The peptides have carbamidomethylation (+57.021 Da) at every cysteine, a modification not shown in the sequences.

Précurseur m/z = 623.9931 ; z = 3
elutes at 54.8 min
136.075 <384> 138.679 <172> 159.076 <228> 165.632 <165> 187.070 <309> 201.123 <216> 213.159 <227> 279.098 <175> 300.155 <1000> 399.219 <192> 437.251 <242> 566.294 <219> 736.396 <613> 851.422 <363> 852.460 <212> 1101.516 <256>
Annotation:
300.155: b3+
736.396: y6+
136.075: imm(Y)
851.422: y7+
187.070: b2+
1101.516: y9+
437.251: y3+
159.076: a2+
213.159: internal-LV
566.294: y4+
201.123: internal-LS
399.219: b4+
279.098: internal-YD
Proposed peptides:
#1 DALVLSVASYDIGEYVR, 98%
Mods: none
Chemical formula: C84H132N20O28
Theoretical neutral mass: 1868.9520 Da
Error: +2.9 ppm
Bond coverage: 8 of 16
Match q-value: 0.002
Residues whose order the peaks leave open: D1-A2, L5-A8, S9-Y10, I12-G13, Y15-R17

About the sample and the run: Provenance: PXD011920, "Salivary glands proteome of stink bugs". Conditions of this sample: material: salivary glands (mature females); extract: soluble protein, trypsin digest. enzyme=trypsin. Source instrument: Q Exactive Plus.